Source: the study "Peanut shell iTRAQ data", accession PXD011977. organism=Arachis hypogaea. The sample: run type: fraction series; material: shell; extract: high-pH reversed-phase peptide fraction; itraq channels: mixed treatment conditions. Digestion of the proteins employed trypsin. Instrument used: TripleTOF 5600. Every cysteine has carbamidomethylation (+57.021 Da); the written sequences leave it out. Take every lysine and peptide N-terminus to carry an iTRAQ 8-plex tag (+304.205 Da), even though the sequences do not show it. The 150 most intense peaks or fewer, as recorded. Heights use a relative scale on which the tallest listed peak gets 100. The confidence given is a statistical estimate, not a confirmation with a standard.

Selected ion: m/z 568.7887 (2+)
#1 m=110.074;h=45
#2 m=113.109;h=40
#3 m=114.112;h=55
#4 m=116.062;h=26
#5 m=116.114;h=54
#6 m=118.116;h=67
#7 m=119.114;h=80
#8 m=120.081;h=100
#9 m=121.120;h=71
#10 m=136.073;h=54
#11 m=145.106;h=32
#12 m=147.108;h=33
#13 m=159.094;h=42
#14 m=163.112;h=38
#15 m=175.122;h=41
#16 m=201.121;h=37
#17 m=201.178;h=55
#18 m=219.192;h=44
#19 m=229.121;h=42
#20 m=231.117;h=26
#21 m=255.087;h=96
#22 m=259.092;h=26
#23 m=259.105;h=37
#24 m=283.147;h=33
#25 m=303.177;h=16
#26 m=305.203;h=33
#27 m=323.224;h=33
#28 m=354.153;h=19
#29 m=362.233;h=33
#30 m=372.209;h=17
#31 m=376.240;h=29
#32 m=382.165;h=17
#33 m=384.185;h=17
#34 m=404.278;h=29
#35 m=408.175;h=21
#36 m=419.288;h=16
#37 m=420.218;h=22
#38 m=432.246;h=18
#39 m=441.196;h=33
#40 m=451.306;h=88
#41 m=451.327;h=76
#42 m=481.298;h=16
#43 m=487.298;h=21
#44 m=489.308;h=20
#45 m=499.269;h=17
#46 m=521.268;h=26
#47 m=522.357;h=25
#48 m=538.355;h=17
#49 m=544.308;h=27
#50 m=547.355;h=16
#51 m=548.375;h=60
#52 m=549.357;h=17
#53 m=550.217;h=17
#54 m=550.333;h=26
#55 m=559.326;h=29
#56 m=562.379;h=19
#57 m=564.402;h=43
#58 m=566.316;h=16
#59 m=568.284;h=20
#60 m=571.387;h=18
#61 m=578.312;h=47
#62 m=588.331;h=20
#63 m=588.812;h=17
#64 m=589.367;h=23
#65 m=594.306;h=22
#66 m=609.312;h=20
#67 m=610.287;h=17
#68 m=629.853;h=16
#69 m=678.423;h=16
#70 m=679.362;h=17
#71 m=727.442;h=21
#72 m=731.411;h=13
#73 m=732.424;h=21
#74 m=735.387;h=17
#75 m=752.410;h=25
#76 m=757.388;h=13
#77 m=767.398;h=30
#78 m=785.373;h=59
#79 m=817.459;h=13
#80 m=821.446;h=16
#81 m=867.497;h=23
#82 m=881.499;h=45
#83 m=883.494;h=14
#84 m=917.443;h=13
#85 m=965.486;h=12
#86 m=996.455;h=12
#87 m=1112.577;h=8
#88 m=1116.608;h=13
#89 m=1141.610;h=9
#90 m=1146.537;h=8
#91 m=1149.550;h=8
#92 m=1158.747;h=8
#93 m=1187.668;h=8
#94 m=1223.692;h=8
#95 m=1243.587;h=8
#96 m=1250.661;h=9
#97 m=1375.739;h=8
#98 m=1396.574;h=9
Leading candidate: no peptide assigned